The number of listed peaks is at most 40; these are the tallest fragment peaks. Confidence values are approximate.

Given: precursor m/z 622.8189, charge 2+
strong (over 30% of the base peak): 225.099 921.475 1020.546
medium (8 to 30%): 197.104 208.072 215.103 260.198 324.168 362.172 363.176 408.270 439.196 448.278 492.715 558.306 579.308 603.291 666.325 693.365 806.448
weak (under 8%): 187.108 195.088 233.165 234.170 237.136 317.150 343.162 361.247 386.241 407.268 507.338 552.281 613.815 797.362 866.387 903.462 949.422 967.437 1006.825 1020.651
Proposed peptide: SHVDINMSTIK - 0.99
Theoretical neutral mass: 1243.6231 Da; Precursor error: +0.1 ppm; Share of listed intensity explained: 71%; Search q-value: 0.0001; Observed mass: 1243.623 Da; Order not fixed by the main ion series: S1-H2, I10-K11
Fragment assignments:
internal VD-CO 187.108
a2+ 197.104
internal VD 215.103
b2+ 225.099
internal HV 237.136
y2+ 260.198
b3+ 324.168
internal DIN 343.162
y3+ 361.247
b4+ 439.196
y4+ 448.278
b5+ 552.281
parent-H2O++ 613.815
b6+ 666.325
y6+ 693.365
b7+ 797.362
y7+ 806.448
b8-H2O+ 866.387
y8-H2O+ 903.462
y8+ 921.475
b9-H2O+ 967.437
y9+ 1020.546

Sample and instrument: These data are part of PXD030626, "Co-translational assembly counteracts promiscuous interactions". The origin of the sample is Saccharomyces cerevisiae. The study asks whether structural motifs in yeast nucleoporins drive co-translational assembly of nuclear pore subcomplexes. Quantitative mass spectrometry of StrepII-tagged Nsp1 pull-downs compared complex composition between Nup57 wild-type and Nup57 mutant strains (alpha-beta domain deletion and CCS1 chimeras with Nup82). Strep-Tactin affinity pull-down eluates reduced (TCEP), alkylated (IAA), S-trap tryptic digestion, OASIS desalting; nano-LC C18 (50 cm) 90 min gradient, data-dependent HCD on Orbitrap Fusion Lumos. Protein cleavage by trypsin. Acquisition was done on Orbitrap Fusion Lumos. Note that fragments of known charge are reported as if singly charged.